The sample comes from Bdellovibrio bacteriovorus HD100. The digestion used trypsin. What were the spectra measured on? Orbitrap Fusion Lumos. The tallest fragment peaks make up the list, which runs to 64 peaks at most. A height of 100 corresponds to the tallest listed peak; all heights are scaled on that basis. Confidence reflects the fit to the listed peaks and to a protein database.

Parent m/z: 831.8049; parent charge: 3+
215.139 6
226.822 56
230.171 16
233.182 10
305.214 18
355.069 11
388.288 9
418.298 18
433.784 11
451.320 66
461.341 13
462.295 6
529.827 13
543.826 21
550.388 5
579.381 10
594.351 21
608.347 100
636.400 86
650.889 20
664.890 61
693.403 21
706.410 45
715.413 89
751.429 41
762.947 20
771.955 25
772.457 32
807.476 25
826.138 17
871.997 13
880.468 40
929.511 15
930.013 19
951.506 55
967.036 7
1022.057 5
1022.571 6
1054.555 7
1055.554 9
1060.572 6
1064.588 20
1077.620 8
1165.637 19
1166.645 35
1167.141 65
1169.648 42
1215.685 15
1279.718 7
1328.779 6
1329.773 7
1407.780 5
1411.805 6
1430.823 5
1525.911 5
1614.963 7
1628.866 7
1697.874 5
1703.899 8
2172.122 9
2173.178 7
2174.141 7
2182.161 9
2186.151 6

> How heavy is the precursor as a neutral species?
2492.393 Da, calculated as (m/z − 1.00728) × 3.

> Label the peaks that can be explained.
[(451.320, "y1 +K[+304.2071]"), (579.381, "y2 +Q"), (636.400, "y3 +G"), (751.429, "y4 +D"), (880.468, "y5 +E"), (951.506, "y6 +A"), (1064.588, "y7 +L"), (1165.637, "y8 +T"), (1407.780, "y10 +EI"), (433.784, "b2^2 +[+304.2071]-K[+304.2071]E"), (462.295, "b3^2 +G"), (543.826, "b4^2 +Y"), (1215.685, "b5 +E"), (608.347, "b5^2"), (1328.779, "b6 +I"), (664.890, "b6^2"), (715.413, "b7^2 +T"), (771.955, "b8^2 +L"), (807.476, "b9^2 +A"), (871.997, "b10^2 +E"), (929.511, "b11^2 +D"), (1022.057, "b13^2 +GQ"), (1411.805, "b7-H2O"), (706.410, "b7-H2O^2"), (762.947, "b8-H2O^2"), (826.138, "precursor-NH3^3"), (215.139, "int. IT"), (305.214, "cleaved tag"), (772.457, "b8^2+i"), (930.013, "b11^2+i"), (1329.773, "b6+i")]

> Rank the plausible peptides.
[+304.2071]-K[+304.2071]EGYEITLAEDGQK[+304.2071]
Probability correct: 0.99
Next best: none

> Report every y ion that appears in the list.
y1, y2, y3, y4, y5, y6, y7, y8 and y10.

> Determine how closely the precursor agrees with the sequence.
Using the theoretical m/z of 831.8054, one obtains an error of -0.6 ppm.

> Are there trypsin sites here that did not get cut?
1 altogether: after K1.

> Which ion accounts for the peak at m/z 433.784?
The peak at m/z 433.784 is the ion b2^2, which here means the first 2 residues (KE), charge 2+.